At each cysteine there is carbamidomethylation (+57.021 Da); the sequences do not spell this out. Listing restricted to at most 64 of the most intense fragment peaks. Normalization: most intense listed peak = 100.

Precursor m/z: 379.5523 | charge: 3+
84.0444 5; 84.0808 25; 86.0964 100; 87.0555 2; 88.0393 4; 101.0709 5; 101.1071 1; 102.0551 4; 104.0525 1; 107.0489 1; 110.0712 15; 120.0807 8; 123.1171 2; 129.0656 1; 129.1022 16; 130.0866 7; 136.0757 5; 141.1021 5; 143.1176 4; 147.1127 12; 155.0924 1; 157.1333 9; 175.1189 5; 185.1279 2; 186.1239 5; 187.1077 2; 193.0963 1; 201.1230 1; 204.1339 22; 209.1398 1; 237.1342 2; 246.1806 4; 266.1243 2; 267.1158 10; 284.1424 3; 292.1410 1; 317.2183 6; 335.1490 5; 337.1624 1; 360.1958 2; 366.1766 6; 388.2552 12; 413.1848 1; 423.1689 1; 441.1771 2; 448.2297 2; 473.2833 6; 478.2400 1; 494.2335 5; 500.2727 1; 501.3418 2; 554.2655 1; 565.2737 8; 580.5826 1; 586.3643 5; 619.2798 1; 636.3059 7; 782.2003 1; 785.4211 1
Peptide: DLHQAAIAIGK
Estimated confidence: 99%
Close rivals: none close
Theoretical neutral mass: 1135.6350 Da | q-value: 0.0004 | Protein match: Flagellar hook-basal body complex protein FliE (fliE, P67708) | Taxon: Helicobacter pylori
Assignments: 86.0964 -> immonium L/I | 84.0808 -> immonium K-NH3 | 204.1339 -> y2 | 129.1022 -> y1-H2O | 110.0712 -> immonium H | 147.1127 -> y1 | 388.2552 -> y4 | 157.1333 -> int(AI-CO) | 565.2737 -> b5 | 130.0866 -> y1-NH3 | 636.3059 -> b6 | 366.1766 -> b3 | 317.2183 -> y3 | 101.0709 -> immonium Q | 186.1239 -> y2-H2O | 494.2335 -> b4 | 84.0444 -> immonium Q-NH3 | 88.0393 -> a1 | 266.1243 -> int(HQ) | 187.1077 -> y2-NH3 | 501.3418 -> y5 | 185.1279 -> int(AI) | 101.1071 -> immonium K | 619.2798 -> b6-NH3 | 337.1624 -> int(HQA) | 201.1230 -> a2

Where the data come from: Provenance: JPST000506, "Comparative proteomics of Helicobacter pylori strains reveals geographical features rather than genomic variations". Protease for the digest: trypsin.